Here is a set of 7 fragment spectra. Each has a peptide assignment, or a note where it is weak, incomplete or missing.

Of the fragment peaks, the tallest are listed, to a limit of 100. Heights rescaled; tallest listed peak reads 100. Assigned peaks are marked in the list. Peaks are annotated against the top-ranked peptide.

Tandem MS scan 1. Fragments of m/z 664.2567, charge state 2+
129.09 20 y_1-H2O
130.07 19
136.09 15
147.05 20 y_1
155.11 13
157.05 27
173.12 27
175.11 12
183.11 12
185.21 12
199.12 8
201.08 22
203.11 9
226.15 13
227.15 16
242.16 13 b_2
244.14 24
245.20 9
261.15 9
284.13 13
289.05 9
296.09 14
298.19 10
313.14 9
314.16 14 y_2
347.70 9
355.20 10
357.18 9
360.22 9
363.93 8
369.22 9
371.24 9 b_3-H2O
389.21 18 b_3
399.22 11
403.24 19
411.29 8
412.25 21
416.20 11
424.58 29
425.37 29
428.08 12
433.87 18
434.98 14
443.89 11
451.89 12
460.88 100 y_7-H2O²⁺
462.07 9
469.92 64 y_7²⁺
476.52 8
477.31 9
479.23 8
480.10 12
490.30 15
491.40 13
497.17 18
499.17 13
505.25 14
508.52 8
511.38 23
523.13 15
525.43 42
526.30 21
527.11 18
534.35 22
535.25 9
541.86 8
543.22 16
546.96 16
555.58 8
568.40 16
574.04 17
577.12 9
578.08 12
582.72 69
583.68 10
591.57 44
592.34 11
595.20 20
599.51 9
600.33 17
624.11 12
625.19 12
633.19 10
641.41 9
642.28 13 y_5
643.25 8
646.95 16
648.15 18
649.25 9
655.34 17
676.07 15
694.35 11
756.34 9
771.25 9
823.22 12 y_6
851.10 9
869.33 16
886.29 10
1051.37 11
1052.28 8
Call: LKM[+15.9949]DT[+79.9663]DNVS[+79.9663]K at M+1
Confidence: almost certain, 99%

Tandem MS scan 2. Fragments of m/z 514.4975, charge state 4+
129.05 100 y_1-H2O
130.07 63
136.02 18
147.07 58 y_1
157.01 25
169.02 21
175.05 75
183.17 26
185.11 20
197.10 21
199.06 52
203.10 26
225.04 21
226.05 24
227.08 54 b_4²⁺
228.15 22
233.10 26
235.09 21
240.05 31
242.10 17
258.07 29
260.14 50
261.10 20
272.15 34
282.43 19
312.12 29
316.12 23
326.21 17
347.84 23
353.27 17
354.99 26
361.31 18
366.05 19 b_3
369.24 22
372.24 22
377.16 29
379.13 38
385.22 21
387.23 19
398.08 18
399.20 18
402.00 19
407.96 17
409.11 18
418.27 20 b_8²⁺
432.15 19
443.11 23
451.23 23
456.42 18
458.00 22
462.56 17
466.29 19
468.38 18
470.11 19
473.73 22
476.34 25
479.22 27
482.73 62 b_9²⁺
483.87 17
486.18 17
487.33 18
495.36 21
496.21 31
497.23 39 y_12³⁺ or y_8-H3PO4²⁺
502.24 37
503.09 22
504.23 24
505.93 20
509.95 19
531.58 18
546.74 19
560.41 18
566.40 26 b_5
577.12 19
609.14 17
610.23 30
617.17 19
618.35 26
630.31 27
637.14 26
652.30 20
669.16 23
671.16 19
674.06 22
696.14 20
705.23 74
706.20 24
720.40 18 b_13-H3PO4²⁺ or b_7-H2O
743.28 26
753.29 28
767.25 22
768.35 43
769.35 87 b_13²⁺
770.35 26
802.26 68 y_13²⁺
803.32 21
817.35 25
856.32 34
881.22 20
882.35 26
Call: HVESIGDPEHIS[+79.9663]RNKEK
Confidence: almost certain, 98%

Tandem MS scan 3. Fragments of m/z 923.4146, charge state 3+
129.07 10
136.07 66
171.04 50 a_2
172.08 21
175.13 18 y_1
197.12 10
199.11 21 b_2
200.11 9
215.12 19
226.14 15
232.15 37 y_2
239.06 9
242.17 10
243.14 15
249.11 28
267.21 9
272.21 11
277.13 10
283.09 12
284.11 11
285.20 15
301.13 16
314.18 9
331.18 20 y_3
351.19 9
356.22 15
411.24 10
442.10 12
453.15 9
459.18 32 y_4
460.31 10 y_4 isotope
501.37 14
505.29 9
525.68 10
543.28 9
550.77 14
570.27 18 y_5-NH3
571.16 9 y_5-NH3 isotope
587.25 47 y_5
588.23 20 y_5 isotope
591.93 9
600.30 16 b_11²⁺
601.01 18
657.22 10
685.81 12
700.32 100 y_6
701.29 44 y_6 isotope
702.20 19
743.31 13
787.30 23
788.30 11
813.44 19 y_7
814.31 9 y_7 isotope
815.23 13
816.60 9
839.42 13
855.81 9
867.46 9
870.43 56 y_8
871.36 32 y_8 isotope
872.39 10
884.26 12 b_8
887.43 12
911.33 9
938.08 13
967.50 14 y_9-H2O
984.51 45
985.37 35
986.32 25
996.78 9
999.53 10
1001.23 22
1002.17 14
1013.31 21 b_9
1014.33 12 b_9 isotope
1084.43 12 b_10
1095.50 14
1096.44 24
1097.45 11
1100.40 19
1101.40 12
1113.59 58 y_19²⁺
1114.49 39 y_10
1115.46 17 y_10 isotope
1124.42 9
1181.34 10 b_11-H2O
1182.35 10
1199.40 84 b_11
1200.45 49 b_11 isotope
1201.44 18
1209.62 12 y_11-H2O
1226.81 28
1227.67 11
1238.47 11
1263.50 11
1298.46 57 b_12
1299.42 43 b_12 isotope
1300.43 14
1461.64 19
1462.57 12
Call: VVNDDCTHEADVY[+79.9663]IEN[+0.9840]GIIQQVGR
Confidence: about even, 60%
Lower-ranked matches: VVNDDCTHEADVY[+79.9663]IENGIIQQVGR at M+1 [less likely, 30%]
A deamidated peptide is hard to tell from a heavier isotope of the unmodified one.

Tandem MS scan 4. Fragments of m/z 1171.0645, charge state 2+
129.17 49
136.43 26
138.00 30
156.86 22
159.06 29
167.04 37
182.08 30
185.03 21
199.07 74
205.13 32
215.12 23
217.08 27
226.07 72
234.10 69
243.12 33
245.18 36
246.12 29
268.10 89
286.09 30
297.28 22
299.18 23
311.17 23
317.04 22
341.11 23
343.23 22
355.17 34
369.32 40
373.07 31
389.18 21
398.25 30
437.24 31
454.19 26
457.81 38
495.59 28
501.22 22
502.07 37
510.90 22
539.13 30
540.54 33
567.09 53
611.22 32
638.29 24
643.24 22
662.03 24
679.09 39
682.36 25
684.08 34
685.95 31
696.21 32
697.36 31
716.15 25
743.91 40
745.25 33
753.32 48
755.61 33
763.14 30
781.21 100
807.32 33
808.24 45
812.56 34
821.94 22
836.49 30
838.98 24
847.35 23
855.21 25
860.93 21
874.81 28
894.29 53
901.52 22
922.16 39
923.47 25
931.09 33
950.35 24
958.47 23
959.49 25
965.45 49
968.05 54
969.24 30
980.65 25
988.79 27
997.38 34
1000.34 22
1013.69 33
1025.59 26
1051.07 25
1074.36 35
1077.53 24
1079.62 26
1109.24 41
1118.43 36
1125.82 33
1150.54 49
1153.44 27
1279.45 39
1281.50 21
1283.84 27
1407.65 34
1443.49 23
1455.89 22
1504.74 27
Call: none found

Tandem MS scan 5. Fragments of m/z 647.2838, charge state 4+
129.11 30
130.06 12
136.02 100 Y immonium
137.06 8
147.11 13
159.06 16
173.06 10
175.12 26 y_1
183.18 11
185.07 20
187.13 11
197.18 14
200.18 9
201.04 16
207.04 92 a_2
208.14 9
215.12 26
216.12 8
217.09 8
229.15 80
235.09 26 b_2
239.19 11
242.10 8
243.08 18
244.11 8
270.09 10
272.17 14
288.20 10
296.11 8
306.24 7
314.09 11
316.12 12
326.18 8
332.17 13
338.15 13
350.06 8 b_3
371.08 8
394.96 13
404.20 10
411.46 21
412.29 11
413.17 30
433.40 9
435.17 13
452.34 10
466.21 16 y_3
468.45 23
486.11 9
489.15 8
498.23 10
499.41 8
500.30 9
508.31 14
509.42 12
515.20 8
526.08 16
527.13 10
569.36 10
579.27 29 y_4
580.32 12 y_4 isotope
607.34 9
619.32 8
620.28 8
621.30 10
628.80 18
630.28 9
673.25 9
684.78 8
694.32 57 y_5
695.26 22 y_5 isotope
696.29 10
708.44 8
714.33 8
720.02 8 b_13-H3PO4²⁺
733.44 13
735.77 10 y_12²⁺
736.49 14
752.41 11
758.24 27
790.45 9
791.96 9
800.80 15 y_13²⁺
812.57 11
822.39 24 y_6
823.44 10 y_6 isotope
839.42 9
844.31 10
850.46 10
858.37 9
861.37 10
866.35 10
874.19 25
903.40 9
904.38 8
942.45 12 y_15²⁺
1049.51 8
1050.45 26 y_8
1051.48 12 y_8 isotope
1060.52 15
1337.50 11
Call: AYDATT[+79.9663]HFETTCDDIKDIYKR
Confidence: about even, 50%
Lower-ranked matches: AYDAT[+79.9663]THFETTCDDIKDIYKR [about even, 45%]
The peaks do not settle the modification site.

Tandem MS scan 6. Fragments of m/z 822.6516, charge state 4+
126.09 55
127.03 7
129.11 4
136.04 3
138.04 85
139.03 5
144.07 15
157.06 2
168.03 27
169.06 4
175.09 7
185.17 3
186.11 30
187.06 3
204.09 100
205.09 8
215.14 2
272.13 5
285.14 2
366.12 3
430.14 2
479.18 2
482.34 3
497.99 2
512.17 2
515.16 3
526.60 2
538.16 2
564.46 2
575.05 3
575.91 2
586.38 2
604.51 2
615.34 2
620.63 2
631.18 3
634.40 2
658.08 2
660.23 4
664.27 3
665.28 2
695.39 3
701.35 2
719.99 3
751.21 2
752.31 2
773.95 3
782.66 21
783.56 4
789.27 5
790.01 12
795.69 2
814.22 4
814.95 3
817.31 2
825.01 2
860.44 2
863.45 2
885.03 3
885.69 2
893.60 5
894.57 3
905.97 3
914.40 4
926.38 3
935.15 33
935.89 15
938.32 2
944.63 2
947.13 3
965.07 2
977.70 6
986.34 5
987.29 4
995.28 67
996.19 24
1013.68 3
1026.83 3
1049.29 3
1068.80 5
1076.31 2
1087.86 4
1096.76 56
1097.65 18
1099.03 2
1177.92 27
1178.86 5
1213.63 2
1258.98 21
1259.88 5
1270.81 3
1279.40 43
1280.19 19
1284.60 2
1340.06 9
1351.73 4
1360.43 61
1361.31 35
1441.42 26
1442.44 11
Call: unknown

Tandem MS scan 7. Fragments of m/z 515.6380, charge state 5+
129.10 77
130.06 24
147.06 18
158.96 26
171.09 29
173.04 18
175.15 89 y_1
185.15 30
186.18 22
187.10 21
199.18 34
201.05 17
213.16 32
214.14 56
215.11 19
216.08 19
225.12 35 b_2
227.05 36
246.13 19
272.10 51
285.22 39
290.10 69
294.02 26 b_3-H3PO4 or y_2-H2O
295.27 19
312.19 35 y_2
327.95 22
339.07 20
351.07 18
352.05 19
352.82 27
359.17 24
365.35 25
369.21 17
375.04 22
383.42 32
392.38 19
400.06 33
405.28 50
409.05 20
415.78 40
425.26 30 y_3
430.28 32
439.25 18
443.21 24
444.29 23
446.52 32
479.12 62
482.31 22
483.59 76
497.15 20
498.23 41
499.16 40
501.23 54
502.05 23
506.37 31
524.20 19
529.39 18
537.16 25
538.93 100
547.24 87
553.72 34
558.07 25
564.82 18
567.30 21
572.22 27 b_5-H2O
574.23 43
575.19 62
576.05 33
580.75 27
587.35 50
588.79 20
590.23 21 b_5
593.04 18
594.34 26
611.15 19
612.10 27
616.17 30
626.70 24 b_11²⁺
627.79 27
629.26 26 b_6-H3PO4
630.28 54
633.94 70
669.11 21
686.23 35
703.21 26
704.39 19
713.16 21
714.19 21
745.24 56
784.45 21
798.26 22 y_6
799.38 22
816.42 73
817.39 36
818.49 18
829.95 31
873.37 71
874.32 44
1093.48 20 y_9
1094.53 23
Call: SHS[+79.9663]PTHTPTPETKPPTEDELHR
Confidence: highly likely, 85%

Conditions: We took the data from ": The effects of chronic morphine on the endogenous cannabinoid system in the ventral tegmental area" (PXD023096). Species of origin: Rattus norvegicus. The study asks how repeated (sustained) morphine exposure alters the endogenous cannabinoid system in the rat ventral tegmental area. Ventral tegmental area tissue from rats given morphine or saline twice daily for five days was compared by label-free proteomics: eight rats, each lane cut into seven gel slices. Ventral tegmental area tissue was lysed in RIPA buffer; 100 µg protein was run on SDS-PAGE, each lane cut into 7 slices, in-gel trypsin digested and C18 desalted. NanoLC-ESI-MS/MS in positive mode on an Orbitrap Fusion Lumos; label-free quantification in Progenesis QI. Mass spectrometer used: Orbitrap Fusion Lumos. Fragment m/z values are accurate only to about 0.5.